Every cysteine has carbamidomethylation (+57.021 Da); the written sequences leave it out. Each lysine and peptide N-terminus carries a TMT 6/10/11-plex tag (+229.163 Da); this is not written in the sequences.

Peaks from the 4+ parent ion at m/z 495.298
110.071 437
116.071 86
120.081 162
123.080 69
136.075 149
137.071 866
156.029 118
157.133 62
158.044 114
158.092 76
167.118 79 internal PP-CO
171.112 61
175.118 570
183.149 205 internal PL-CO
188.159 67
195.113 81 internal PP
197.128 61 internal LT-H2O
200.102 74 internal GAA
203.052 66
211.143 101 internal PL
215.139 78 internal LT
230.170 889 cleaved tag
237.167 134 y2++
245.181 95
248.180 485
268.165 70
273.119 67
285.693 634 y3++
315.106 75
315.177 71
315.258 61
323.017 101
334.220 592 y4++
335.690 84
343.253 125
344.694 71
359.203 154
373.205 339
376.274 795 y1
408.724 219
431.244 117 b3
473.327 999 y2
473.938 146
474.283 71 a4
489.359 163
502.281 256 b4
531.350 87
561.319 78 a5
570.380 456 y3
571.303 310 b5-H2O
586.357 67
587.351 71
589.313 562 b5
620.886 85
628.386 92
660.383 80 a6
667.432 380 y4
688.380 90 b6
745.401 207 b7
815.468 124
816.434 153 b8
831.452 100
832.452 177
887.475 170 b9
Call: GSGASVGAALTPLPPPK 0.99
Modifications: only the fixed ones; Chemical formula: C84[13C]8H154N20[15N]2O25; Theoretical neutral mass: 1977.1665 Da; Matched intensity: 56%; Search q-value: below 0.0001; Source protein: INO80 complex subunit E (Ino80e, D3Z3H0); Location: 191-207; Species: Mus musculus; Order taken from the database: G1-G3, L10-L13

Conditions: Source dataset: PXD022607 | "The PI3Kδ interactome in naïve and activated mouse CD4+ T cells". Species: Mus musculus. The sample: material: CD4+ T cell blasts; extract: streptavidin affinity purification; mixed: p110δ-AviTag vs control pull-down, unstimulated vs TCR-stimulated. Proteolytic enzyme: trypsin. Recorded with HCD fragmentation (instrument: Q Exactive Plus).